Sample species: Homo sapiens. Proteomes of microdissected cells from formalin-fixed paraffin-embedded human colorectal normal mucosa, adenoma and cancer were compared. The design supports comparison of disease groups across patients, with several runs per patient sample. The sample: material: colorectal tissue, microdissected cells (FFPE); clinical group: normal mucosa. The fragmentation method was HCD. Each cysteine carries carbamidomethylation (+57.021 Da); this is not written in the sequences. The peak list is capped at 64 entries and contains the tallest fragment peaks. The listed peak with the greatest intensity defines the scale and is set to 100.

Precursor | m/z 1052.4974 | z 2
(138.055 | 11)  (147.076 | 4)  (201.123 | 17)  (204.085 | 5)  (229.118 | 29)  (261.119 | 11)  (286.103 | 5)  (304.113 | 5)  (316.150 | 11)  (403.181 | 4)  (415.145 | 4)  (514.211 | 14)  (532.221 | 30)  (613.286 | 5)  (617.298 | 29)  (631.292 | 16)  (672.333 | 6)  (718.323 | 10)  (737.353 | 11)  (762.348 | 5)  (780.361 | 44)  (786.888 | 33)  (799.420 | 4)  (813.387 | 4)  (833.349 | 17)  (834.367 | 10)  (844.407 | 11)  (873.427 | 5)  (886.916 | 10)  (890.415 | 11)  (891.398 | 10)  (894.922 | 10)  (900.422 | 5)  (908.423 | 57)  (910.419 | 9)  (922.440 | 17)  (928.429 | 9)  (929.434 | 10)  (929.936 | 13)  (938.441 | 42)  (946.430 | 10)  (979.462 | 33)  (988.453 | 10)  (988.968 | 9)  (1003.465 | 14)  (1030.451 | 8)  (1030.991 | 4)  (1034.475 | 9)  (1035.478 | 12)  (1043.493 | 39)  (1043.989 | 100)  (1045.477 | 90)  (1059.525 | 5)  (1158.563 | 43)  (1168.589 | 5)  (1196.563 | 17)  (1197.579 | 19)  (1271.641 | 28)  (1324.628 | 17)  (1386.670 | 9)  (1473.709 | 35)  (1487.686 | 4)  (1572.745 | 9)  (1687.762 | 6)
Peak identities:
p-NH3^2: 1043.989
y(8): 1045.477
y(7): 908.423
y(6): 780.361
y(9): 1158.563
y(16)^2: 938.441
p-H2O^2: 1043.493
y(12): 1473.709
b(17)^2: 979.462
y(13)^2: 786.888
b(5): 532.221
y(5): 617.298
b(2): 229.118
y(10): 1271.641
b(16)^2: 922.440
b(11): 1196.563
a(2): 201.123
b(12): 1324.628
b(8): 833.349
b(6): 631.292
b(5)-H2O: 514.211
y(16)-NH3^2: 929.936
y(2): 261.119
y(7)-H2O: 890.415
b(3): 316.150
y(12)^2: 737.353
y(14)^2: 844.407
b(9): 946.430
y(7)-NH3: 891.398
y(15)^2: 894.922
b(15)^2: 886.916
b(7): 718.323
y(16)-H2O^2: 929.434
y(13): 1572.745
b(9)-H2O: 928.429
y(11): 1386.670
internal-STD: 304.113
internal-STD-H2O: 286.103
b(6)-H2O: 613.286
y(6)-H2O: 762.348
b(10): 1059.525
internal-STDV: 403.181
y(1): 147.076
b(14)-H2O^2: 813.387
b(13): 1487.686
Best candidate: VESTDVSDLLHQYREANQ (prob. 99%)
Modified residues: none
Chemical formula: C88H138N26O34
Mass error: -3.1 ppm
Bonds covered: 15 of 17
Source protein: Proteasome subunit beta type-8 (PSMB8, P28062)